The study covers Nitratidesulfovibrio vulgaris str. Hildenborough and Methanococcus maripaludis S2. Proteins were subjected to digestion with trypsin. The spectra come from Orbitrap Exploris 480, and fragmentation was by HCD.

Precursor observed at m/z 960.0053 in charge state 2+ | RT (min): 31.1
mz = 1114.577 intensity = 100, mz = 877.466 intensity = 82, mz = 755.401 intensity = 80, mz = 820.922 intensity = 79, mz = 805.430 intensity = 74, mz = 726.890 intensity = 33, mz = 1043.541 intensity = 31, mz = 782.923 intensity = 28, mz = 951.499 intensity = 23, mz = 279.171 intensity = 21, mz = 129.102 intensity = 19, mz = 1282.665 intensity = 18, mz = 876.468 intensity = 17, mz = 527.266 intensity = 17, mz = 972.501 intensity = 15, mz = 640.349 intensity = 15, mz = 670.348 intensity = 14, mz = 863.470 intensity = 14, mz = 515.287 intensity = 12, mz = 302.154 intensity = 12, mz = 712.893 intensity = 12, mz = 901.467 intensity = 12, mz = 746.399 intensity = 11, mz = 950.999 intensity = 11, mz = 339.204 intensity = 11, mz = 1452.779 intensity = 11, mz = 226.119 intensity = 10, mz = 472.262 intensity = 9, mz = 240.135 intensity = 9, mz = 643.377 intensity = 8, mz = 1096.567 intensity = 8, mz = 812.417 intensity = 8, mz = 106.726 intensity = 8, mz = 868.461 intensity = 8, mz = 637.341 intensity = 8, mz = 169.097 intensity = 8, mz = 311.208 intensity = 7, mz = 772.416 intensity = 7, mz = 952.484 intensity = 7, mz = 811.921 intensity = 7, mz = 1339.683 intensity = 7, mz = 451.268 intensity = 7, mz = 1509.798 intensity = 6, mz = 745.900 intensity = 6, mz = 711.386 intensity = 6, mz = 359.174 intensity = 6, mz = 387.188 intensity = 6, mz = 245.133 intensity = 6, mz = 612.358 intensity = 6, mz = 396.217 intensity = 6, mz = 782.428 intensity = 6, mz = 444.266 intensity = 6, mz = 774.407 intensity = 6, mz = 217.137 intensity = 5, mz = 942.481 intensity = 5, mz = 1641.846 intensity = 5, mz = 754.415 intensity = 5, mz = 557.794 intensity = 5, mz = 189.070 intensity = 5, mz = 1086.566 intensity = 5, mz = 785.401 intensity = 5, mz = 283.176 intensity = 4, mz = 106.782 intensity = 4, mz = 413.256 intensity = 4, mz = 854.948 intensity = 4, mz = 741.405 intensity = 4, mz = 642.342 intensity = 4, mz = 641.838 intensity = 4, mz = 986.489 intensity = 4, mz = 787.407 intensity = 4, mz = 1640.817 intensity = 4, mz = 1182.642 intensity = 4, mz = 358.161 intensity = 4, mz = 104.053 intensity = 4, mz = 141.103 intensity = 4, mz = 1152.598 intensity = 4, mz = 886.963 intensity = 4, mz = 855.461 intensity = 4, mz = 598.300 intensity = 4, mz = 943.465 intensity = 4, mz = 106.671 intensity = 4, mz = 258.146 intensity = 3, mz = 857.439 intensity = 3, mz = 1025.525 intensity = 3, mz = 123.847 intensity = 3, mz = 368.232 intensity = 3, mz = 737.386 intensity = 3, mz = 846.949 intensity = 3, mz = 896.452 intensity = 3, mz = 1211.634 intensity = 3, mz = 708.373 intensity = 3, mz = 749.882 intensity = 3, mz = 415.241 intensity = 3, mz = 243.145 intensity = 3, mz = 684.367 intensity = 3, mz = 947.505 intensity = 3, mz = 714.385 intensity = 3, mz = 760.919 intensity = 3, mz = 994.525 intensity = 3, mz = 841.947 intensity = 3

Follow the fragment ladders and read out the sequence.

Precursor at m/z 960.0053 and 2+, hence neutral mass 1917.996 Da.

The y ions, taken from the C-terminus, build up from water plus a proton (19.018):
y2 279.171: +260.153 = a gap (could be F + L/I, in either order)
y? 637.341: +358.170 = a gap that this step does not resolve
y? 708.373: +71.032 = A
y? 805.430: +97.057 = P
y? 876.468: +71.038 = A
y? 947.505: +71.037 = A
Interval from the last y ion to the full peptide (MH+): 971.50 = a gap that this step does not resolve

Start at 1.007 (a proton) and follow the b series from the N-terminus:
b2 258.146: +257.139 = a gap (could be E + K, or R + T, in either order)
b3 387.188: +129.042 = E
b4 515.287: +128.099 = K
b5 643.377: +128.090 = K
b6 772.416: +129.039 = E
b7 901.467: +129.051 = E
b8 972.501: +71.034 = A
b9 1043.541: +71.040 = A
b10 1114.577: +71.036 = A
b11 1211.634: +97.057 = P
b12 1282.665: +71.031 = A
b13 1339.683: +57.018 = G
b14 1452.779: +113.096 = L/I
b15 1509.798: +57.019 = G
Step from the last b ion to MH+ less water: 391.19 = a gap that this step does not resolve

Joining the ladders at b 1509.798 and y 279.171: 131.04 = M

Combined: [257.139]EKKEEAAAPAGLGM[260.153]. These steps give only the mass of each gap. L = Leu or Ile.

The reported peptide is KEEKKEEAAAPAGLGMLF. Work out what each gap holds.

- KE: calculated 257.138, observed 257.139
- LF: calculated 260.152, observed 260.153
Whole peptide: calculated 1917.987 Da, measured 1917.996.

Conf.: 99%
Marked peaks: 104.053: Imm-M; 141.103: int(AP-CO); 169.097: int(AP); 189.070: int(GM); 217.137: int(ML-CO); 226.119: int(PAG); 240.135: b2-H2O; 245.133: int(ML); 258.146: b2; 279.171: y2; 302.154: int(LGM); 339.204: int(PAGL); 359.174: int(GLGM); 387.188: b3; 415.241: int(LGML); 515.287: b4; 527.266: int(PAGLGM); 557.794: b10 2+; 637.341: y6; 641.838: b12 2+; 642.342: b12 2+ isotope; 643.377: b5; 670.348: b13 2+; 708.373: y7; 726.890: b14 2+; 746.399: b15-H2O 2+; 754.415: b6-H2O; 755.401: b15 2+; 772.416: b6; 805.430: y8; 811.921: b16-H2O 2+; 812.417: b16-NH3 2+; 820.922: b16 2+; 868.461: b17-H2O 2+; 876.468: y9; 877.466: b17 2+; 901.467: b7; 947.505: y10; 950.999: precursor-H2O 2+; 951.499: precursor-NH3 2+; 972.501: b8; 1025.525: b9-H2O; 1043.541: b9; 1096.567: b10-H2O; 1114.577: b10; 1211.634: b11; 1282.665: b12; 1339.683: b13; 1452.779: b14; 1509.798: b15